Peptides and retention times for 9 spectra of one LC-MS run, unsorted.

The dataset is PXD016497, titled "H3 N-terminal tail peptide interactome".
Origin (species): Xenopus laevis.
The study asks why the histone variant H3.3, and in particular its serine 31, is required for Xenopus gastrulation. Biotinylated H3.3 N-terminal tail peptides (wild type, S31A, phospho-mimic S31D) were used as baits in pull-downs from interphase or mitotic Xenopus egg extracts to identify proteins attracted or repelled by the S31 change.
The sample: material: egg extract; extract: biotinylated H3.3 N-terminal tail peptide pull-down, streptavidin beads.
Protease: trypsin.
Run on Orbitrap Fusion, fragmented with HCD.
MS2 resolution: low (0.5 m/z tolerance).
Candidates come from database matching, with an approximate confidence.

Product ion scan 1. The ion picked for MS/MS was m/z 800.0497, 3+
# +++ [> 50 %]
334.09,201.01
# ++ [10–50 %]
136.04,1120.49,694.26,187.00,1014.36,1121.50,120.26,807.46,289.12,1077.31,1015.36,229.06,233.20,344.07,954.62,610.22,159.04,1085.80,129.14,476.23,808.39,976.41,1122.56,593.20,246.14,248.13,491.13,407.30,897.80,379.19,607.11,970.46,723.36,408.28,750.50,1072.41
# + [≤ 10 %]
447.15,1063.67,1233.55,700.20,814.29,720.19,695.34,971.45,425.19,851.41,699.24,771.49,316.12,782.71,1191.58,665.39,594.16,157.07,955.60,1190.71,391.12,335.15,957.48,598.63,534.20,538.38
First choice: DIDFLTEKDYSTYLSEVMTK
Assignment confidence: 0.99
Next best: none
Assignments:
| m/z | ion |
|---|---|
| 201.01 | a2 |
| 136.04 | Imm-Y |
| 694.26 | y6 |
| 807.46 | y7 |
| 229.06 | b2 |
| 344.07 | b3 |
| 954.62 | y16(2+) |
| 1085.80 | y18(2+) |
| 129.14 | y1-H2O |
| 808.39 | y7+i |
| 248.13 | y2 |
| 491.13 | b4 |
| 897.80 | y15(2+) |
| 379.19 | y3 |
| 607.11 | y5 |
| 970.46 | y8 |
| 695.34 | y6+i |
| 316.12 | a3 |
| 782.71 | y13(2+) |
Recorded at 100.8 min

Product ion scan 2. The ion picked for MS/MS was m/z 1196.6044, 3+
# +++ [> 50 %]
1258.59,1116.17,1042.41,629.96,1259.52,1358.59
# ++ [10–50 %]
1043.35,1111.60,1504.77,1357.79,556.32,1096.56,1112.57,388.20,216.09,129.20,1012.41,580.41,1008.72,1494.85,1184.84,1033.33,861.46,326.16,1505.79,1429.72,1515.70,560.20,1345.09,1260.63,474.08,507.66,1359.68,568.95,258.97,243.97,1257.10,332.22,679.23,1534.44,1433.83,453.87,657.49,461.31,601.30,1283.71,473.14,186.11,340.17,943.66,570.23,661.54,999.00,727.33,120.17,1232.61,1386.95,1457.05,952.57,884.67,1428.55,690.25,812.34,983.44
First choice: NTEEKPIEAVFVFPLDQDSAVYSFEATVEGKK
Assignment confidence: 0.90
Next best: none
Assignments:
| m/z | ion |
|---|---|
| 1258.59 | y11 or b11 |
| 1116.17 | y20(2+) or b20(2+) |
| 1042.41 | y19(2+) |
| 629.96 | b11(2+) or y11(2+) |
| 1111.60 | b10 |
| 1504.77 | b13 |
| 1357.79 | y12 or b12 |
| 556.32 | b10(2+) |
| 1112.57 | b10+i |
| 216.09 | b2 |
| 1012.41 | b9 |
| 861.46 | y8 |
| 1505.79 | b13+i |
| 1515.70 | y14 |
| 560.20 | y5 |
| 474.08 | b4 |
| 332.22 | y3 |
| 461.31 | y4 |
| 120.17 | Imm-F |
| 1428.55 | b25(2+) or y13 |
| 812.34 | b7 |
Recorded at 100.1 min

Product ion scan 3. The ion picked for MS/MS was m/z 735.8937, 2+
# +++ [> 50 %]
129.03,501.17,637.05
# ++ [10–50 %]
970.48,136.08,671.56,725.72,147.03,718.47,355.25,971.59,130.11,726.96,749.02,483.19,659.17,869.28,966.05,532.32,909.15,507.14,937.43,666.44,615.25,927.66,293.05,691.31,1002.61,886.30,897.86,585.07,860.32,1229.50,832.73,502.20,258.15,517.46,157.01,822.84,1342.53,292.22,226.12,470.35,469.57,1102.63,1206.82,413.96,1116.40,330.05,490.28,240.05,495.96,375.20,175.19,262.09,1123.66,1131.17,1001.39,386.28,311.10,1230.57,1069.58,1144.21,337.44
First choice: KLLDDASNIPQEK
Assignment confidence: 0.99
Next best: none
Assignments:
| m/z | ion |
|---|---|
| 129.03 | y1-H2O |
| 501.17 | y4 |
| 970.48 | b9 |
| 671.56 | y12(2+) |
| 147.03 | y1 |
| 355.25 | b3 |
| 971.59 | b9+i |
| 483.19 | y4-H2O |
| 615.25 | y11(2+) |
| 886.30 | y8 |
| 585.07 | b5 |
| 1229.50 | y11 |
| 502.20 | y4+i |
| 258.15 | y2-H2O |
| 1342.53 | y12 |
| 470.35 | b4 |
| 1116.40 | y10 |
| 1001.39 | y9 |
| 1230.57 | y11+i |
Recorded at 20.1 min

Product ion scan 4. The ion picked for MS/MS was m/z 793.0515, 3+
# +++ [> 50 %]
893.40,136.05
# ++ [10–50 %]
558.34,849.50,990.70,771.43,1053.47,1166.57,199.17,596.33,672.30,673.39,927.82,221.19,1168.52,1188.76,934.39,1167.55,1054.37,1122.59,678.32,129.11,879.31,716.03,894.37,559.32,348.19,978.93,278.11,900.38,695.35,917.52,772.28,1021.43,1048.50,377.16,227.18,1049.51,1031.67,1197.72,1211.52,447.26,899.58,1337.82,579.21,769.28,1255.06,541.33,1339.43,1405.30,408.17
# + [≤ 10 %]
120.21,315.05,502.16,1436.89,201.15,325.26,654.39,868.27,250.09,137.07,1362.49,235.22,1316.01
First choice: KTFSDVMEDLYNYVNPLNSK
Assignment confidence: 0.99
Next best: none
Assignments:
| m/z | ion |
|---|---|
| 136.05 | Imm-Y |
| 558.34 | y5 |
| 771.43 | y7 |
| 1053.47 | b9 |
| 1166.57 | b10 |
| 672.30 | y6 |
| 934.39 | y8 |
| 1167.55 | b10+i |
| 1054.37 | b9+i |
| 678.32 | b6 |
| 129.11 | y1-H2O |
| 559.32 | y5+i |
| 348.19 | y3 |
| 900.38 | y15(2+) |
| 917.52 | y8-NH3 |
| 772.28 | y7+i |
| 1048.50 | y9 |
| 377.16 | b3 |
| 1211.52 | y10 |
| 447.26 | b4-NH3 |
| 579.21 | b5 |
| 541.33 | y5-NH3 |
| 120.21 | Imm-F |
Recorded at 103.8 min

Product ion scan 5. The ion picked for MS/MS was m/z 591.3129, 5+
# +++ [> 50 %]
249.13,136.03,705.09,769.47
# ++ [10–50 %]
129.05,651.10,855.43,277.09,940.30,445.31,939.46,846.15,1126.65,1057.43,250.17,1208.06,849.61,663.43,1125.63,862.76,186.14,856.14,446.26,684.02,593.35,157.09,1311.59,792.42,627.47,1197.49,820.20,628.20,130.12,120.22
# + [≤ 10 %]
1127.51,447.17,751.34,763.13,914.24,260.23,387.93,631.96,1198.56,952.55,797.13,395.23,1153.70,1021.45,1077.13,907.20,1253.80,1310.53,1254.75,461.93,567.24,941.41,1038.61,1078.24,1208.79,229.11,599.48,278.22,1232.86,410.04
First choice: IYIASVHQDLSDEDIKSVFEAFGKIK
Assignment confidence: 0.98
Next best: none
Assignments:
| m/z | ion |
|---|---|
| 249.13 | a2 |
| 136.03 | Imm-Y |
| 769.47 | y20(3+) |
| 129.05 | y1-H2O |
| 855.43 | y23(3+) |
| 277.09 | b2 |
| 445.31 | y4 |
| 939.46 | y8 |
| 663.43 | y6 |
| 1125.63 | y10 |
| 856.14 | b23(3+) |
| 684.02 | y12(2+) |
| 792.42 | y7 |
| 627.47 | y11(2+) |
| 120.22 | Imm-F |
| 260.23 | y2 |
| 1153.70 | y20(2+) |
| 907.20 | y16(2+) |
| 1253.80 | y11 |
| 1038.61 | y9 |
Recorded at 86.0 min

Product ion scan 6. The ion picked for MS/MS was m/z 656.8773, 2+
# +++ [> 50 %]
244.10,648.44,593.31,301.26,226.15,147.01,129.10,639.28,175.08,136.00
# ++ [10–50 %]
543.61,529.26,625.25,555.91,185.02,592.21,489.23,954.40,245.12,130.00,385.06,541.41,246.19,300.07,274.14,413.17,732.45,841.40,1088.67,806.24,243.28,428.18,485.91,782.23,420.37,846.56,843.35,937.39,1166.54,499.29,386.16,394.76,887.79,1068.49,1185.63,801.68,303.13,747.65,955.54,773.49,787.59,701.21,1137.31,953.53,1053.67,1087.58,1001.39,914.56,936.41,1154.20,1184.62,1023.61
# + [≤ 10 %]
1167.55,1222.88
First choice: KPSGPSASELIVK
Assignment confidence: 0.99
Next best: none
Assignments:
| m/z | ion |
|---|---|
| 593.31 | y12(2+) |
| 226.15 | b2 |
| 147.01 | y1 |
| 129.10 | y1-H2O |
| 625.25 | b7 |
| 954.40 | b10 |
| 841.40 | b9 |
| 846.56 | y8 |
| 937.39 | b10-NH3 |
| 1166.54 | b12 |
| 955.54 | b10+i |
| 1087.58 | y11 |
| 936.41 | b10-H2O |
| 1184.62 | y12 |
Recorded at 21.0 min

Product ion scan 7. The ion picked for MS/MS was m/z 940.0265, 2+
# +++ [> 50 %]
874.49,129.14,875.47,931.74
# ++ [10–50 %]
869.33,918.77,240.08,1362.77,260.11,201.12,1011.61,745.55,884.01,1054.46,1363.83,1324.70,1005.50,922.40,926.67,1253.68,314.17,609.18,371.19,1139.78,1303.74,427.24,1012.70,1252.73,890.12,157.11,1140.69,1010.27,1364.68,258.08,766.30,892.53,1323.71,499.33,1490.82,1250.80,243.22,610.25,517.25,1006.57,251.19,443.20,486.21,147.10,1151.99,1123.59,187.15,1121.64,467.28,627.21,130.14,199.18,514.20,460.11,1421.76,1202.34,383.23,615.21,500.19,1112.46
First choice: ISINQALQHPFIQEKI
Assignment confidence: 0.99
Next best: none
Assignments:
| m/z | ion |
|---|---|
| 874.49 | y7 |
| 875.47 | y7+i |
| 1362.77 | b12 |
| 260.11 | y2 |
| 201.12 | b2 |
| 1011.61 | y8 |
| 1363.83 | b12+i |
| 1005.50 | b9 |
| 314.17 | b3 |
| 371.19 | y3-H2O |
| 1012.70 | y8+i |
| 1252.73 | y10 |
| 1323.71 | y11 |
| 499.33 | y4-H2O |
| 1490.82 | b13 |
| 243.22 | y2-NH3 |
| 517.25 | y4 |
| 1006.57 | b9+i |
| 1121.64 | y9-H2O |
| 627.21 | b6 or y10(2+) |
Recorded at 64.7 min

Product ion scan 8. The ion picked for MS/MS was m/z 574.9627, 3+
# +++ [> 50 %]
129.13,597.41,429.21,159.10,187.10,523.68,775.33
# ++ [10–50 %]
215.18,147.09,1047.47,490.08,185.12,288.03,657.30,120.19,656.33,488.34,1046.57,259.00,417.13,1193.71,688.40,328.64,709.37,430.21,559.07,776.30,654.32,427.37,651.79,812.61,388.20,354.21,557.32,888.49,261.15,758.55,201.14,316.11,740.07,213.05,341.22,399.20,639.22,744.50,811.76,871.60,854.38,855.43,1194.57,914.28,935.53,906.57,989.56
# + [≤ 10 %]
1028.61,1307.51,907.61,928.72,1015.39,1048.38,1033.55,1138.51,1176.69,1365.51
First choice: TGEEIFGTISMKPNAK
Assignment confidence: 0.99
Next best: none
Assignments:
| m/z | ion |
|---|---|
| 129.13 | y1-H2O |
| 597.41 | y11(2+) |
| 429.21 | y4 |
| 159.10 | b2 |
| 523.68 | y10(2+) |
| 775.33 | y7 |
| 215.18 | y4(2+) |
| 147.09 | y1 |
| 288.03 | b3 |
| 120.19 | Imm-F |
| 1046.57 | y10 |
| 417.13 | b4 |
| 1193.71 | y11 |
| 688.40 | y6 |
| 430.21 | y4+i |
| 776.30 | y7+i |
| 654.32 | y12(2+) |
| 388.20 | y7(2+) |
| 557.32 | y5 |
| 888.49 | y8 |
| 201.14 | y2-NH3 |
| 744.50 | b14-H2O(2+) |
| 811.76 | y15(2+) |
| 1194.57 | y11+i |
| 989.56 | y9 |
| 1138.51 | a11 |
| 1176.69 | y11-NH3 |
Recorded at 47.2 min

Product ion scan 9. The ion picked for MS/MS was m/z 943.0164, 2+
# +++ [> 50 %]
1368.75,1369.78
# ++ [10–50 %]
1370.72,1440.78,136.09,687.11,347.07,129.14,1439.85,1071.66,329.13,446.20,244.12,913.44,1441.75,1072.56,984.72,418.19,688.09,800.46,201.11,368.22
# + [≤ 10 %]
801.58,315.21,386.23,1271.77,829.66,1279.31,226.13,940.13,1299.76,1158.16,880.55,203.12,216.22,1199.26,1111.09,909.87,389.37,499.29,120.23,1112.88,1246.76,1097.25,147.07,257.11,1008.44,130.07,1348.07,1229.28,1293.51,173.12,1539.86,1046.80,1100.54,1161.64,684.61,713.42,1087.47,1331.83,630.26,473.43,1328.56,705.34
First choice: MSQVAPSLSALIGEVVGAR
Assignment confidence: 0.99
Next best: none
Assignments:
| m/z | ion |
|---|---|
| 1368.75 | y14 |
| 1369.78 | y14+i |
| 687.11 | y7 |
| 347.07 | b3 |
| 1439.85 | y15 |
| 1071.66 | y11 |
| 329.13 | b3-H2O |
| 446.20 | b4 |
| 913.44 | y9 |
| 1072.56 | y11+i |
| 984.72 | y10 |
| 418.19 | a4 |
| 688.09 | y7+i |
| 800.46 | y8 |
| 201.11 | b2-H2O |
| 1271.77 | y13 |
| 499.29 | b5-H2O |
| 630.26 | y6 |
Recorded at 110.0 min